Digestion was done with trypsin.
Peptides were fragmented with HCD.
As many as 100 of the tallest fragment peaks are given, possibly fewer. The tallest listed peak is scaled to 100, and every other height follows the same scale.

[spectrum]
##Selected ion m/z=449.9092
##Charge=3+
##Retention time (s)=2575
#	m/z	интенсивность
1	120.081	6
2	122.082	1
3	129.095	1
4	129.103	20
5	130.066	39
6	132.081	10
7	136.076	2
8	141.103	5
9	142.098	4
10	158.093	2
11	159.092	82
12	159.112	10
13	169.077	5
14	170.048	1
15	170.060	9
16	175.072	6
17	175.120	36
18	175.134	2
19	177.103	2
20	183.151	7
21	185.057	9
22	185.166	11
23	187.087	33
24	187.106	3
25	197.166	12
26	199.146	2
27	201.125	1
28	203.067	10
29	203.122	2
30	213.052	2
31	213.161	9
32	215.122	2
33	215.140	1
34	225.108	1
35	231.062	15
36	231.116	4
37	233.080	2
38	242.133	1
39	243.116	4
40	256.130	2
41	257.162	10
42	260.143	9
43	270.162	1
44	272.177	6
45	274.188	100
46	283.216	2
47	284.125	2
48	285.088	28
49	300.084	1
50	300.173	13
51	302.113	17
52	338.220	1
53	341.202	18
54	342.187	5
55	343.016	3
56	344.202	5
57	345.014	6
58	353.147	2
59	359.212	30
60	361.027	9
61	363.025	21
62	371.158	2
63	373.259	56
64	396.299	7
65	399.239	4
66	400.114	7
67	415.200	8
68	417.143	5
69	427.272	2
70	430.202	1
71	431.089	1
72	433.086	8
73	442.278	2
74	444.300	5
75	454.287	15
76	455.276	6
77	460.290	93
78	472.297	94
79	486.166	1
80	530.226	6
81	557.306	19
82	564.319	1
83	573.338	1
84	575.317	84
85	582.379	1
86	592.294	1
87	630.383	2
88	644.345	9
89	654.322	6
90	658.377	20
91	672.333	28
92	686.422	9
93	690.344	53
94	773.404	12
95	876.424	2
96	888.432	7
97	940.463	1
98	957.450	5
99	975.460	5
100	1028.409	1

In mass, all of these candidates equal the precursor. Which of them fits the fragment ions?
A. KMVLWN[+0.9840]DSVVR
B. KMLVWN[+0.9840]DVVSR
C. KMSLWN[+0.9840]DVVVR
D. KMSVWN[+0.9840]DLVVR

A.

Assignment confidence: firm
What each peak is:
* 274.188 = y_2
* 472.297 = b_4
* 460.290 = y_4
* 575.317 = y_5
* 159.092 = immonium W
* 373.259 = y_3
* 690.344 = y_6
* 175.120 = y_1
* 359.212 = b_3
* 672.333 = y_6-H2O
* 658.377 = b_5
* 557.306 = y_5-H2O
* 341.202 = b_3-H2O
* 302.113 = int WN[+0.9840]
* 231.062 = int N[+0.9840]D
* 454.287 = b_4-H2O
* 300.173 = int LW
* 773.404 = b_6
* 185.166 = int VL-CO
* 203.067 = int DS
* 257.162 = y_2-NH3
* 185.057 = int DS-H2O
* 260.143 = b_2
* 213.161 = int VL
* 415.200 = int LWN[+0.9840]
* 888.432 = b_7
* 175.072 = int DS-CO
* 272.177 = int LW-CO
* 530.226 = int LWN[+0.9840]D
* 342.187 = b_3-NH3
* 417.143 = int WN[+0.9840]D
* 444.300 = a_4
* 975.460 = b_8
* 344.202 = int MVL
* 957.450 = b_8-H2O
* 243.116 = b_2-NH3
* 231.116 = int MV
* 399.239 = int VLW
* 442.278 = y_4-H2O
* 158.093 = y_1-NH3
* 876.424 = y_7
* 199.146 = int VV
* 203.122 = int MV-CO
* 630.383 = a_5
* 242.133 = b_2-H2O
* 430.202 = y_7-NH3++